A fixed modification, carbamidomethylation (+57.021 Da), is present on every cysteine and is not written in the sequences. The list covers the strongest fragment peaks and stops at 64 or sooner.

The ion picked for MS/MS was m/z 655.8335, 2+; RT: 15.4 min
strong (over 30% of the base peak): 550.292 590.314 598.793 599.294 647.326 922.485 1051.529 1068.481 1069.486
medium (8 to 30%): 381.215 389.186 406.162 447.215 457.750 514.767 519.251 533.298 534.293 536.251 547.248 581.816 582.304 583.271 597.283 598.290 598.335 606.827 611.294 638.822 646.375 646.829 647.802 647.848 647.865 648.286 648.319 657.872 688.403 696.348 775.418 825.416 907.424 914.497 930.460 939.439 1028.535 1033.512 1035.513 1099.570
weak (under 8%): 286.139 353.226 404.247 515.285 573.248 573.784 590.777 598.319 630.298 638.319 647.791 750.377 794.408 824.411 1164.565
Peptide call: MKEFEIEKEK (almost certain, 99%)
Elemental formula: C58H95N13O19S | Mass error: -4.8 ppm | Intensity explained: 38% | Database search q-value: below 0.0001
Fragment matches: 389.19 -> b3, 404.25 -> y3, 406.16 -> int EFE, 515.29 -> y4-18, 533.30 -> y4, 536.25 -> b4, 573.78 -> b9-18(2+), 590.31 -> y9(2+), 646.38 -> y5, 646.83 -> precursor-18(2+), 647.33 -> precursor-17(2+), 775.42 -> y6, 907.42 -> b7, 922.49 -> y7, 1033.51 -> y8-18, 1035.51 -> b8, 1051.53 -> y8, 1164.57 -> b9
Further peaks fit a co-eluting peptide: IKEDQVTDYAK/2 at m/z 655.33, with 381.22 -> y3, 597.28 -> y5, 824.41 -> y7, 939.44 -> y8, 1068.48 -> y9

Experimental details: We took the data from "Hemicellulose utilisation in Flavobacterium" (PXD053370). The sample is from Flavobacterium sp. F52. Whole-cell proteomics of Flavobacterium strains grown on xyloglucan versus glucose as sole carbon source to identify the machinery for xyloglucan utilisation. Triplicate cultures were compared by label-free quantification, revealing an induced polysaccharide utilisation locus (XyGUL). The sample: strain: DSM2064 (UW101); material: whole cells; medium: minimal A medium with xyloglucan. The digestion used trypsin. Source instrument: Orbitrap Fusion.